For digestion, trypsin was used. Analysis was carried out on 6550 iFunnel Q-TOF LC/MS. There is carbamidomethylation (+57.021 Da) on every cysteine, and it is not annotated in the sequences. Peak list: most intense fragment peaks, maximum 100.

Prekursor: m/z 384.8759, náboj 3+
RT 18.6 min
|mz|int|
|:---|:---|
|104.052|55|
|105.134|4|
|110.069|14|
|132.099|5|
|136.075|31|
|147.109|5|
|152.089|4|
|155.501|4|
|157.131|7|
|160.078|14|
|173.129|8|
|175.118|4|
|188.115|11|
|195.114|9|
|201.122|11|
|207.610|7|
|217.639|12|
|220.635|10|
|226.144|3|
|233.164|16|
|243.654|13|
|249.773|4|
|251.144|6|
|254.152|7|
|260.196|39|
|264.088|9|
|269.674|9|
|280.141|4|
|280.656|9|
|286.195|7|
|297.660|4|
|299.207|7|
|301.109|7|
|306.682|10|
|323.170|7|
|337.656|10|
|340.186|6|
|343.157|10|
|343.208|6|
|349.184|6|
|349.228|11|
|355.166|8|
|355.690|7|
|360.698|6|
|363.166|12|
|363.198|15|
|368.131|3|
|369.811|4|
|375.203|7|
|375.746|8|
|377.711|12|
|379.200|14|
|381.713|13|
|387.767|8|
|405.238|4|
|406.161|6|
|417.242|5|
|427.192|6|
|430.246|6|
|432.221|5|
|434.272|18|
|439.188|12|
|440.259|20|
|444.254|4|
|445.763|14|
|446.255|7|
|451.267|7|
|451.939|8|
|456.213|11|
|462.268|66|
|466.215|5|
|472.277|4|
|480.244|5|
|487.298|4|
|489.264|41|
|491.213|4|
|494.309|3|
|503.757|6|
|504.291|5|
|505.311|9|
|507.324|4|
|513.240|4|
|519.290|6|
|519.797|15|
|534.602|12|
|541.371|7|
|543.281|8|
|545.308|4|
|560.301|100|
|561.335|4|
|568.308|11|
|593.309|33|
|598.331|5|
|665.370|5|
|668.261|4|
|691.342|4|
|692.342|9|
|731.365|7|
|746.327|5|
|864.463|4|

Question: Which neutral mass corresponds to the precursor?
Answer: Using (m/z − 1.00728) × 3, the mass is 1151.606 Da.

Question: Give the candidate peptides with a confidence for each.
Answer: KGLYMANDLK, 99%

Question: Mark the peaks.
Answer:
560.301 → y5+
462.268 → b4+
104.052 → immonium M
489.264 → y4+
260.196 → y2+
593.309 → b5+
136.075 → immonium Y
434.272 → a4+
379.200 → parent-NH3+++
188.115 → y3++
343.157 → internal NDL
280.656 → y5++
543.281 → y5-NH3+
323.170 → y8+++
299.207 → b3+
503.757 → b9++
691.342 → y6+
444.254 → b4-H2O+